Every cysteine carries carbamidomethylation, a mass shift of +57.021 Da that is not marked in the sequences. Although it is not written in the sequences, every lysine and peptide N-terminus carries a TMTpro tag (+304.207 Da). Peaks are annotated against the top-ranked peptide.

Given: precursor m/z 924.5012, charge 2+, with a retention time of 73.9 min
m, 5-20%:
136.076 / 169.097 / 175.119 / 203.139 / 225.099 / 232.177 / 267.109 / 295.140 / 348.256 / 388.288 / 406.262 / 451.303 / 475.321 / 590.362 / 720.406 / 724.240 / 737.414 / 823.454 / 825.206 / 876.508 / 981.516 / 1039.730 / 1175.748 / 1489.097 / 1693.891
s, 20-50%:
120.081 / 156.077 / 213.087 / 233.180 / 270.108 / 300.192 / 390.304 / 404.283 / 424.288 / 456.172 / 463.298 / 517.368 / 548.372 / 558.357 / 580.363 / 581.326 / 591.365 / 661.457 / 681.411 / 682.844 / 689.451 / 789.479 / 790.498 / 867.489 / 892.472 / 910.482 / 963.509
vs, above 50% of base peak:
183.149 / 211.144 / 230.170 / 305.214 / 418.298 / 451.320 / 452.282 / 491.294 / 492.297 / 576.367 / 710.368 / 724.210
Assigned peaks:
y1	451.32
y2	580.36
y3	681.41
y4	867.49
b1	452.28
b2	581.33
b3	710.37
b4	823.45
b5	910.48
b6	981.52
b5-H2O	892.47
b6-H2O	963.51
a1	424.29
imm(F)	120.08
whole tag	305.21
Proposed peptide: FEELSAWTEK (confident, 99%)
Modifications: only the fixed ones; Molecular formula: C73[13C]14H132N14[15N]4O25; Calculated mass: 1846.9962 Da; Error: -4.5 ppm; Matched intensity: 28%; Cleavages seen: 9 of 9; Neutral mass: 1846.988 Da

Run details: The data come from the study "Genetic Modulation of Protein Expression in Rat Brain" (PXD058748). Taxonomy: Rattus norvegicus. Sample conditions: material: whole brain. The sample was digested using trypsin. MS/MS on Orbitrap Fusion, fragmentation by HCD.